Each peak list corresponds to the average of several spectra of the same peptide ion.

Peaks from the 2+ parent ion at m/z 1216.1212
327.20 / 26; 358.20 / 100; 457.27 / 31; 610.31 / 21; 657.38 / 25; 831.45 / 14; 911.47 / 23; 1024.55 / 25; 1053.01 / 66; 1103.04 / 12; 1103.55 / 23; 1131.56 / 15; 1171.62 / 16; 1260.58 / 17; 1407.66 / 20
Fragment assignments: 327.20: b4, 358.20: y3, 457.27: y4, 610.31: b7, 657.38: y6, 831.45: y8, 911.47: b10, 1024.55: b11, 1053.01: y20++, 1131.56: y11, 1171.62: b12, 1260.58: y12, 1407.66: y13
Top candidate: GVAVPADSTLLFEGNESSSIVPNK 90%
Elemental formula: C106H171N27O38
Share of listed intensity explained: 92%
Cleavages seen: 10 of 23

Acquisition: The biological material was derived from Zea mays. Ions fragmented via CID.